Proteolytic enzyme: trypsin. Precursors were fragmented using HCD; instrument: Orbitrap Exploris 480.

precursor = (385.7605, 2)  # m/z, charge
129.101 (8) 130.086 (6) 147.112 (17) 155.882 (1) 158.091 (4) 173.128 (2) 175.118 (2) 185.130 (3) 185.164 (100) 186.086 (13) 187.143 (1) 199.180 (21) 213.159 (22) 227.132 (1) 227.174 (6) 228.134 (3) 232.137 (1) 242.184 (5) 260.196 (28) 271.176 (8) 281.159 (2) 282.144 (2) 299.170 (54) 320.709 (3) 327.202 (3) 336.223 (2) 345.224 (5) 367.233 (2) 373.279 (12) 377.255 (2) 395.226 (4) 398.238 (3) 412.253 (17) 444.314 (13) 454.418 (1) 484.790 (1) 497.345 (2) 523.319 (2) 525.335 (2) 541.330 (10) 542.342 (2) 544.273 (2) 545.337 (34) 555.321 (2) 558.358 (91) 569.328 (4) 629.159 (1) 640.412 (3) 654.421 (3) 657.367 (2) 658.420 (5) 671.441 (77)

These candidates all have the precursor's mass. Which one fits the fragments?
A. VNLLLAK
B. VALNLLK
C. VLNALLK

Candidate C, VLNALLK.

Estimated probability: 0.99
Explained peaks: 129.101 [y1-H2O], 130.086 [y1-NH3], 147.112 [y1], 158.091 [int NA-CO], 185.130 [int AL], 185.164 [a2], 186.086 [int NA], 199.180 [int LL-CO], 213.159 [b2], 227.174 [int LL], 228.134 [int LN], 242.184 [y2-H2O], 260.196 [y2], 299.170 [int LNA], 327.202 [b3], 336.223 [y6 2+], 373.279 [y3], 398.238 [b4], 412.253 [int LNAL], 444.314 [y4], 541.330 [y5-NH3], 558.358 [y5], 654.421 [y6-NH3], 671.441 [y6]